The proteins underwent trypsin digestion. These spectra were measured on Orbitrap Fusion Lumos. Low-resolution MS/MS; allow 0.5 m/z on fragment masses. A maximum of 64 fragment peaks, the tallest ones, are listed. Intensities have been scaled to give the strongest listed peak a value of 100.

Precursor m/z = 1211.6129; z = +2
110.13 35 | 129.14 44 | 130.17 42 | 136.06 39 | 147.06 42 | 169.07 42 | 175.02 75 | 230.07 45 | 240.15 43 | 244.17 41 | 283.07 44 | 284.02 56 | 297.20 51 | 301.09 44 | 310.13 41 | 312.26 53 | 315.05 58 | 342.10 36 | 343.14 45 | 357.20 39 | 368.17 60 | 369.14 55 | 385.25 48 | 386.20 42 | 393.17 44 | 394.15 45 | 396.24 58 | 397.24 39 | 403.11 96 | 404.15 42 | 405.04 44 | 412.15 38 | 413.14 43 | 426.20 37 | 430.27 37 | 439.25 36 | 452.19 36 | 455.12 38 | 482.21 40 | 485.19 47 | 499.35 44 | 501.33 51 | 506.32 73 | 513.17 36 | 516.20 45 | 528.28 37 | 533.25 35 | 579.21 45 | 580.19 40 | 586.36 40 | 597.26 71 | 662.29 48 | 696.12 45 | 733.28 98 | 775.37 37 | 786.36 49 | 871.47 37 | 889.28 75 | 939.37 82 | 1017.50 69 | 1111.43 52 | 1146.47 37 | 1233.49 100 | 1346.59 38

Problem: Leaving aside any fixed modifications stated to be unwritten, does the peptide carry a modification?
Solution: The answer is no.

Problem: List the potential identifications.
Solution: EQGVNSVFSQLSEQGVQVLSMR
Reliability: fairly confident, 90%
Alternatives: none

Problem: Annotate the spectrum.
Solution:
* 175.02 = y1
* 393.17 = y3
* 506.32 = y4
* 733.28 = y6
* 889.28 = y8
* 1017.50 = y9
* 1146.47 = y10
* 1233.49 = y11
* 1346.59 = y12
* 315.05 = b3
* 528.28 = b5
* 230.07 = a2